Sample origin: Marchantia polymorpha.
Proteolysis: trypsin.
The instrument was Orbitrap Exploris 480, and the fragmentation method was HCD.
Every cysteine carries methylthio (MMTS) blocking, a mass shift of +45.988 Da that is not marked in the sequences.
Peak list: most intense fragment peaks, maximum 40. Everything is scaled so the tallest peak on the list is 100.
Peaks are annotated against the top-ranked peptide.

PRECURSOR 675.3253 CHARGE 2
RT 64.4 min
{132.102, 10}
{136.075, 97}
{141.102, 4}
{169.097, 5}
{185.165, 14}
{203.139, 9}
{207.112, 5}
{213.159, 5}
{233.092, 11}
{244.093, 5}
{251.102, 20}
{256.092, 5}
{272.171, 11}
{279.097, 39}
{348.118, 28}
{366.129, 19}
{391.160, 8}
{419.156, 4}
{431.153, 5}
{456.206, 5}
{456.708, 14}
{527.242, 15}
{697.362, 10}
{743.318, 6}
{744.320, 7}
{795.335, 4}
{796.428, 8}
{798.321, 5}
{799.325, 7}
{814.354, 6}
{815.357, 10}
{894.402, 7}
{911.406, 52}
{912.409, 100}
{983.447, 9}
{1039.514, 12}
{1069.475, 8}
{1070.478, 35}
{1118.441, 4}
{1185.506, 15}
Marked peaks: a2+ at 185.165, b2+ at 213.159, y2+ at 272.171, y6-H3PO4+ at 697.362, y6+ at 795.335, y7-H3PO4+ at 796.428, y7+ at 894.402, y9-H3PO4+ at 1039.514
Potential peptides:
1. LVNEVNELS[+79.9663]PR - 0.75